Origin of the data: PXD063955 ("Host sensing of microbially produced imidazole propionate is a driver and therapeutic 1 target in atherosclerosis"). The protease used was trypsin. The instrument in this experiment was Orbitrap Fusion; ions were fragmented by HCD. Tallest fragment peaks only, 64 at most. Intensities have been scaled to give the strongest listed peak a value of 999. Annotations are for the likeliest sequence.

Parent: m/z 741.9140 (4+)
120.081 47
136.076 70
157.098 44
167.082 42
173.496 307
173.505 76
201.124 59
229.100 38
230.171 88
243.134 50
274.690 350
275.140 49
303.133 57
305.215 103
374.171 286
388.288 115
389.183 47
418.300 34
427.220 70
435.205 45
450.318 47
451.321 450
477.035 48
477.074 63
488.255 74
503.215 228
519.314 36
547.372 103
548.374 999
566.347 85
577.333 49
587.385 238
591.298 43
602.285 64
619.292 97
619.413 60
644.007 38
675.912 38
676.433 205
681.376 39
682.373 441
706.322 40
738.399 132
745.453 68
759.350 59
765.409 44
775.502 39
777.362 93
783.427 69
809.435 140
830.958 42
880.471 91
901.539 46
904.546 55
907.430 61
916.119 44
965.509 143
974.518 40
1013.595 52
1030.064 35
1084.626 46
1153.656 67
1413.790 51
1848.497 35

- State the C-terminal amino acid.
  Residue: lysine (K).

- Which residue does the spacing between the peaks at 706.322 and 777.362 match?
  With a residue mass of 71.037, alanine (A) matches the gap of 71.040.

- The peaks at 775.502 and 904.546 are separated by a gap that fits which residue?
  The spacing comes out at 129.044. That corresponds to glutamate (E), residue mass 129.043.

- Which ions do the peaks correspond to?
  y1 +K[+304.2071] at 451.321 | y2 +P at 548.374 | y2^2 at 274.690 | y3 +A at 619.413 | y4 +G at 676.433 | y5 +V at 775.502 | y6 +E at 904.546 | b2 +MP at 229.100 | b6 at 619.292 | b7 +S at 706.322 | b8 +A at 777.362 | b11^2 +PGK[+304.2071] at 682.373 | b14^2 +PSL at 830.958 | b17^2 +EAS at 974.518 | b8-H2O at 759.350 | b13-H2O^2 at 765.409 | b17-H2O^2 at 965.509 | a6 at 591.298 | int GV at 157.098 | int SL at 201.124 | int LE at 243.134 | int PSFG at 389.183 | int PSLE at 427.220 | int PSFGV at 488.255 | int PGK[+304.2071] at 587.385 | F immonium at 120.081 | cleaved tag at 305.215

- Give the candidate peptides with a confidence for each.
  - MPSFGVSAPGK[+304.2071]PSLEASLEVGAPK[+304.2071]: confident, 99%

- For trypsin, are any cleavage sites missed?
  No missed sites.

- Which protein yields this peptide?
  AHNAK nucleoprotein 2 (Ahnak2, A0A7N9VR94), residues 501 to 524.

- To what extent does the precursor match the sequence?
  m/z calculated: 741.9145. Resulting error: -0.6 ppm.

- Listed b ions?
  b2, b6, b7, b8, b11, b14 and b17.